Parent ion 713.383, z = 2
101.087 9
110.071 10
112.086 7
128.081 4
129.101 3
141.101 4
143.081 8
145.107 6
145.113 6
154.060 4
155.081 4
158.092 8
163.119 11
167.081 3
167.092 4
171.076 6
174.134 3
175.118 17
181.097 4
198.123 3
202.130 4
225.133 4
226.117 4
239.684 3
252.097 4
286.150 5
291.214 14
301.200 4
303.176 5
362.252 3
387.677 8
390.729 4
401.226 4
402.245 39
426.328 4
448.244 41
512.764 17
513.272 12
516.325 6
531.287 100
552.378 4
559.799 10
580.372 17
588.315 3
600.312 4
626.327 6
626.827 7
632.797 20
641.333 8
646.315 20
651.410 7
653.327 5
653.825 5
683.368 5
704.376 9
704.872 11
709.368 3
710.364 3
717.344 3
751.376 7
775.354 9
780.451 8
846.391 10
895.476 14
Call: [iTRAQ4plex]-YK[iTRAQ4plex]AEDEVQR
Reliability: 99%
Mods: an iTRAQ 4-plex tag on the N-terminus and an iTRAQ 4-plex tag on K2; Elemental formula: C56[13C]6H100N16[15N]2O20; Monoisotopic mass: 1424.7503 Da; Cleavages seen: 8 of 8; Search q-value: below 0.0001
Peaks accounted for: 175.118 is y(1) +R, 303.176 is y(2) +Q, 402.245 is y(3) +V, 531.287 is y(4) +E, 646.315 is y(5) +D, 775.354 is y(6) +E, 846.391 is y(7) +A, 559.799 is y(8)^2 +K[iTRAQ4plex], 580.372 is b(2) +[iTRAQ4plex]-YK[iTRAQ4plex], 651.410 is b(3) +A, 780.451 is b(4) +E, 390.729 is b(4)^2, 895.476 is b(5) +D, 448.244 is b(5)^2, 512.764 is b(6)^2 +E, 626.327 is b(8)^2 +VQ, 158.092 is y(1)-NH3, 286.150 is y(2)-NH3, 513.272 is y(4)-H2O, 552.378 is a(2), 704.376 is precursor-H2O^2, 704.872 is precursor-NH3^2, 588.315 is internal K[iTRAQ4plex]AED, 112.086 is imm. R-NH3, 145.107 is intact tag, 626.827 is b(8)^2 isotope

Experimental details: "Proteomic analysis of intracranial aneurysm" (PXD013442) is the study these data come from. The analysed material came from Homo sapiens. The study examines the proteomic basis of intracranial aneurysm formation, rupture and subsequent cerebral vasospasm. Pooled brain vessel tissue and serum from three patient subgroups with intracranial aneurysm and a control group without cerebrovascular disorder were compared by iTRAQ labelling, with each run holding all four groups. Protease for the digest: trypsin. Mass spectrometer: LTQ Orbitrap. Fragmentation method: HCD.